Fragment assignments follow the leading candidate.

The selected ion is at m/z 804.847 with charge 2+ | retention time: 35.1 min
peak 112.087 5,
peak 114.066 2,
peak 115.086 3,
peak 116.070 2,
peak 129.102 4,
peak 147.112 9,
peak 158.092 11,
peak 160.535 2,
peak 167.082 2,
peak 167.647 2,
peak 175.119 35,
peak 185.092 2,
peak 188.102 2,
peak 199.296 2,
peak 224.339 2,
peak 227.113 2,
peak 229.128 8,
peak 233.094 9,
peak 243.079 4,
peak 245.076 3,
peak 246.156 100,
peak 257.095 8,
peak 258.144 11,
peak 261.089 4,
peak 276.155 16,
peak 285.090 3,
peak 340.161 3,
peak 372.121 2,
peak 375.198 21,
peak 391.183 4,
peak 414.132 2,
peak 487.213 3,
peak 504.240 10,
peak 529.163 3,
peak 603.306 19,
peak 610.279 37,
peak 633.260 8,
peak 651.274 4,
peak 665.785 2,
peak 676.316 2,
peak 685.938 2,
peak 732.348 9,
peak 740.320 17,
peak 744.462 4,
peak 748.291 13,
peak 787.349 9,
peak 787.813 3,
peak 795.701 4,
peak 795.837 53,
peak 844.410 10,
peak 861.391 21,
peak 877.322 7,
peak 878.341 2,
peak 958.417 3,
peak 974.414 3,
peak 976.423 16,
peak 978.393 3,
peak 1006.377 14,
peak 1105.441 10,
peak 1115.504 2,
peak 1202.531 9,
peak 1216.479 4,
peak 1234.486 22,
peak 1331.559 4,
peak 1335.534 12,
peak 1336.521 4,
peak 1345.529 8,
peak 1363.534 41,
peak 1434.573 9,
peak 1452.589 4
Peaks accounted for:
175.119: y1
246.156: y2
375.198: y3
504.240: y4
603.306: y5
732.348: y6
861.391: y7
976.423: y8
610.279: y10^2+
740.320: y12^2+
261.089: b2
633.260: b5
748.291: b6
1006.377: b8
1105.441: b9
1234.486: b10
1363.534: b11
1434.573: b12
158.092: y1-17
229.128: y2-17
487.213: y4-17
958.417: y8-18
1115.504: y9-17
1202.531: y10-17
1331.559: y11-17
243.079: b2-18
372.121: b3-18
1216.479: b10-18
1345.529: b11-18
233.094: a2
1335.534: a11
795.837: precursor-18^2+
245.076: internal-DE
112.087: imm(R-17)
Proposed sequence: EMESRDEEVEEAR - very high
Matched intensity: 79%
Bond coverage: 11 of 12
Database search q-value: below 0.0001
Species: Mus musculus
Precursor neutral mass: 1607.679 Da

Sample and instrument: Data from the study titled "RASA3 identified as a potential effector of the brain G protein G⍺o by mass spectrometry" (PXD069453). Species: Mus musculus. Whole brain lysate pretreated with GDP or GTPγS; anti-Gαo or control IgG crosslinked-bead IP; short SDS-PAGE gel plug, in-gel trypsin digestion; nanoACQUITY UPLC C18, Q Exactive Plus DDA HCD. Peptides were generated by digestion with trypsin. Recorded with HCD fragmentation (instrument: Q Exactive Plus).